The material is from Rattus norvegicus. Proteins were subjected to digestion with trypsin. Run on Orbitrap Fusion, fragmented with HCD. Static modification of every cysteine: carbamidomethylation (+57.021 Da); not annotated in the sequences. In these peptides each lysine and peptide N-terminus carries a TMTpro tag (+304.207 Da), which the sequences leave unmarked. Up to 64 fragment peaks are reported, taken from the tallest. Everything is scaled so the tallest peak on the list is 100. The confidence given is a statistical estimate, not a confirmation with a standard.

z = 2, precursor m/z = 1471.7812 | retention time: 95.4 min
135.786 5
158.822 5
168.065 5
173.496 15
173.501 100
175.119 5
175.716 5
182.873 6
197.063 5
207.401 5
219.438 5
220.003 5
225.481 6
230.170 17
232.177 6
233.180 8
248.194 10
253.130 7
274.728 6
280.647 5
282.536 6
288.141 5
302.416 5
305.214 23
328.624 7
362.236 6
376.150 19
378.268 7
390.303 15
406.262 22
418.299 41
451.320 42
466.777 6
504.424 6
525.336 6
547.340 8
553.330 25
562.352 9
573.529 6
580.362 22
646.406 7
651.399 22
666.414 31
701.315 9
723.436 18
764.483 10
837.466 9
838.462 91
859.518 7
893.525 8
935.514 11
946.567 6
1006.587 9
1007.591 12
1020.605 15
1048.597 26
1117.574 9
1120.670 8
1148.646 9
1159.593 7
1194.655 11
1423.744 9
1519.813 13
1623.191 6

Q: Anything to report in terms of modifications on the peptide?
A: Nope.

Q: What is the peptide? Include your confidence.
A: TFLGDPIPYDPEVTAEELAEK (99%)

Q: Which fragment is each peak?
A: 305.214 is intact tag | 376.150 is int. PYD | 378.268 is a1+ | 406.262 is b1+ | 451.320 is y1+ | 525.336 is a2+ | 553.330 is b2+ | 562.352 is y2-H2O+ | 580.362 is y2+ | 651.399 is y3+ | 666.414 is b3+ | 701.315 is int. PYDPEV | 723.436 is b4+ | 764.483 is y4+ | 838.462 is b5+ | 893.525 is y5+ | 935.514 is b6+ | 1020.605 is a7+ | 1048.597 is b7+ | 1194.655 is y8+ | 1423.744 is b10+ | 1519.813 is y11+

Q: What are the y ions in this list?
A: y1, y2, y3, y4, y5, y8 and y11.

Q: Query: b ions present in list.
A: b1, b2, b3, b4, b5, b6, b7 and b10.